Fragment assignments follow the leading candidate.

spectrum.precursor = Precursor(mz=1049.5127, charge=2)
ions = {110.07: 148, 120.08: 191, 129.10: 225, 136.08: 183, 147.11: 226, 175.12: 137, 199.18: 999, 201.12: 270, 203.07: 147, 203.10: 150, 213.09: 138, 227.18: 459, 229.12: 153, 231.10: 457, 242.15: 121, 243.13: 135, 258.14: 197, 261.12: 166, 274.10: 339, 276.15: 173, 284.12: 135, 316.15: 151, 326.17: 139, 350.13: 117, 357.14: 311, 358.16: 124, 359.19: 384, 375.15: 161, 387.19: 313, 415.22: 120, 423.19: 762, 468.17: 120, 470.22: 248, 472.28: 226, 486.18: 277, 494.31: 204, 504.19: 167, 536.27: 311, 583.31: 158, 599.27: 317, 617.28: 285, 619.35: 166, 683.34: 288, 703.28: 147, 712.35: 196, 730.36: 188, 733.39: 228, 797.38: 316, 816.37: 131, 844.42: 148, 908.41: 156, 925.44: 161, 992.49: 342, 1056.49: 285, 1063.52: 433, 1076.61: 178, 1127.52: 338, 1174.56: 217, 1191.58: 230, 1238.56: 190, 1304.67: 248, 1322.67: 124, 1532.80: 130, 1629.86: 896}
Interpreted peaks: [(147.11, "y1"), (276.15, "y2"), (423.19, "y3"), (536.27, "y4"), (683.34, "y5"), (797.38, "y6"), (925.44, "y7"), (1056.49, "y8"), (1127.52, "y9"), (227.18, "b2"), (730.36, "b7"), (129.10, "y1-H2O"), (258.14, "y2-H2O"), (359.19, "y3-CH4SO"), (472.28, "y4-CH4SO"), (619.35, "y5-CH4SO"), (733.39, "y6-CH4SO"), (992.49, "y8-CH4SO"), (1063.52, "y9-CH4SO"), (1191.58, "y10-CH4SO"), (1238.56, "y10-NH3"), (1304.67, "y11-CH4SO"), (583.31, "b6-H2O"), (712.35, "b7-H2O"), (199.18, "a2"), (274.10, "int SDA"), (316.15, "int ISD"), (375.15, "int SDAT"), (387.19, "int ISDA"), (415.22, "int ATEL"), (120.08, "imm. F")]
Assignment: IISDATELQAMQNFIM[+15.9949]EK - confident, 99%
Modified residues: oxidation on M16 | Molecular formula: C90H148N22O31S2 | Error: -0.7 ppm | Matched intensity: 57% | Bonds covered: 11 of 17 | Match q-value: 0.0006 | Observed mass: 2097.011 Da | Residues whose order the peaks leave open: S3-E7, L8-Q9

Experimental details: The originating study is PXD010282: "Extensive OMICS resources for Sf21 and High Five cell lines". Species in the dataset: Spodoptera frugiperda and Trichoplusia ni. Conditions of this sample: strain: Sf21; material: cells; extract: tryptic peptides, high pH reversed-phase prefractionated; method: MaxQuant Andromeda peak list, HCD FTMS. Digested with trypsin. Fragment peaks have been charge-reduced to 1+ wherever their charge could be determined.